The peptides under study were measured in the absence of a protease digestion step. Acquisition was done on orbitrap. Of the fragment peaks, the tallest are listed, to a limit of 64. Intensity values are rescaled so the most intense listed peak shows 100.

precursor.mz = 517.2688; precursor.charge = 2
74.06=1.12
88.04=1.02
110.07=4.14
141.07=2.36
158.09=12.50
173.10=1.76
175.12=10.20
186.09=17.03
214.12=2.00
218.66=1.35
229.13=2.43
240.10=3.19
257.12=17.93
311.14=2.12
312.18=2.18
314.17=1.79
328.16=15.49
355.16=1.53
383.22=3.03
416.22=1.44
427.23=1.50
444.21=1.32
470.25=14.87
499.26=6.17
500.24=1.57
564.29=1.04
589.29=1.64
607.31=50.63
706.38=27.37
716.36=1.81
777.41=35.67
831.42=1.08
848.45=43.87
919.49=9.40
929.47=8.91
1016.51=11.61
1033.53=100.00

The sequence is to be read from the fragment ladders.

Precursor (2+) at m/z 517.2688: neutral mass 1032.523 Da.

y ions: C-terminus first, starting mass water plus a proton (19.018):
y1 175.12: +156.10 = R
y2 312.18: +137.06 = H
y3 383.22: +71.04 = A
y4 470.25: +87.03 = S
y5 607.31: +137.06 = H
y6 706.38: +99.07 = V
y7 777.41: +71.03 = A
y8 848.45: +71.04 = A
y9 919.49: +71.04 = A
Difference between MH+ and the last y ion: 114.04 = N

b series, N-terminal residue first, counted from a proton (1.007):
b2 186.09: +185.08 = perhaps A + N, or G + Q (order unknown)
b3 257.12: +71.03 = A
b4 328.16: +71.04 = A
b5 427.23: +99.07 = V
b6 564.29: +137.06 = H

The match is NAAAVHSAHR (calculated mass 1032.521 Da).

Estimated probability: 0.99
Assignments: {"175.12": "y1", "312.18": "y2", "383.22": "y3", "470.25": "y4", "607.31": "y5", "706.38": "y6", "777.41": "y7", "848.45": "y8", "919.49": "y9", "186.09": "b2", "257.12": "b3", "328.16": "b4", "427.23": "b5", "564.29": "b6", "589.29": "y5-H2O", "831.42": "y8-NH3", "240.10": "b3-NH3", "311.14": "b4-NH3", "158.09": "a2", "229.13": "a3", "1033.53": "precursor", "214.12": "AAA internal", "110.07": "H immonium"}